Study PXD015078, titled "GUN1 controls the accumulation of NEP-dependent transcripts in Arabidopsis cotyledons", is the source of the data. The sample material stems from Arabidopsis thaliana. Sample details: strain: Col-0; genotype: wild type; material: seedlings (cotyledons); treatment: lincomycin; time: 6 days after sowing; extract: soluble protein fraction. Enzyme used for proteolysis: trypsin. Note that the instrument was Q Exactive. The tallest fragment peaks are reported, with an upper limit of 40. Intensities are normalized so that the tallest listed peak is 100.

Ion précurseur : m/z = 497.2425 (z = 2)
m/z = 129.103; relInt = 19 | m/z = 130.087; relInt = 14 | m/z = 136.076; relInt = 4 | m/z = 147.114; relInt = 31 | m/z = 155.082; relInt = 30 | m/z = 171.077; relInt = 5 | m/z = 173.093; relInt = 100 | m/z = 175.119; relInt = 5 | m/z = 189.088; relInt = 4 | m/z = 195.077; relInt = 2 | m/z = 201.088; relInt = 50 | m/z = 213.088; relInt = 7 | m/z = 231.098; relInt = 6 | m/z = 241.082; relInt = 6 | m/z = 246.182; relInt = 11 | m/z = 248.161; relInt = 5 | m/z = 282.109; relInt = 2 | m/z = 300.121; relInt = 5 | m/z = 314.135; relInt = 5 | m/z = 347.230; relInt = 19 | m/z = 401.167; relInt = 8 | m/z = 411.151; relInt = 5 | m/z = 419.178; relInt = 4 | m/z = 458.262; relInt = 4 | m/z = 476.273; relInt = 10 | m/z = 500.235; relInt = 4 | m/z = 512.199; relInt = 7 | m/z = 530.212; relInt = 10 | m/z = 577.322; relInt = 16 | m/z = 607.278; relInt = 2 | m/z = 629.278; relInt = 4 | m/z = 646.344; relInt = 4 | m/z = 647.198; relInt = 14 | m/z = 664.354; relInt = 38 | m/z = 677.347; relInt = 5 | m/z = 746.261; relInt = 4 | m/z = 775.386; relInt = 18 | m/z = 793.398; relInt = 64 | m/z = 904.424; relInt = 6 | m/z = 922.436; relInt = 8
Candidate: AEESTETVK (0.99)
Error: +4.3 ppm
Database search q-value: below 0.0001
Peak assignments:
m/z = 129.103; relInt = 19; ion = y1-18 | m/z = 130.087; relInt = 14; ion = y1-17 | m/z = 136.076; relInt = 4; ion = ? | m/z = 147.114; relInt = 31; ion = y1 | m/z = 155.082; relInt = 30; ion = ? | m/z = 171.077; relInt = 5; ion = internal ST-18 | m/z = 173.093; relInt = 100; ion = a2 | m/z = 175.119; relInt = 5; ion = ? | m/z = 189.088; relInt = 4; ion = internal ST | m/z = 195.077; relInt = 2; ion = ? | m/z = 201.088; relInt = 50; ion = b2 | m/z = 213.088; relInt = 7; ion = internal TE-18 | m/z = 231.098; relInt = 6; ion = internal TE | m/z = 241.082; relInt = 6; ion = ? | m/z = 246.182; relInt = 11; ion = y2 | m/z = 248.161; relInt = 5; ion = ? | m/z = 282.109; relInt = 2; ion = ? | m/z = 300.121; relInt = 5; ion = ? | m/z = 314.135; relInt = 5; ion = ? | m/z = 347.230; relInt = 19; ion = y3 | m/z = 401.167; relInt = 8; ion = ? | m/z = 411.151; relInt = 5; ion = ? | m/z = 419.178; relInt = 4; ion = internal STET | m/z = 458.262; relInt = 4; ion = y4-18 | m/z = 476.273; relInt = 10; ion = y4 | m/z = 500.235; relInt = 4; ion = ? | m/z = 512.199; relInt = 7; ion = ? | m/z = 530.212; relInt = 10; ion = ? | m/z = 577.322; relInt = 16; ion = y5 | m/z = 607.278; relInt = 2; ion = ? | m/z = 629.278; relInt = 4; ion = ? | m/z = 646.344; relInt = 4; ion = y6-18 | m/z = 647.198; relInt = 14; ion = ? | m/z = 664.354; relInt = 38; ion = y6 | m/z = 677.347; relInt = 5; ion = ? | m/z = 746.261; relInt = 4; ion = ? | m/z = 775.386; relInt = 18; ion = y7-18 | m/z = 793.398; relInt = 64; ion = y7 | m/z = 904.424; relInt = 6; ion = y8-18 | m/z = 922.436; relInt = 8; ion = y8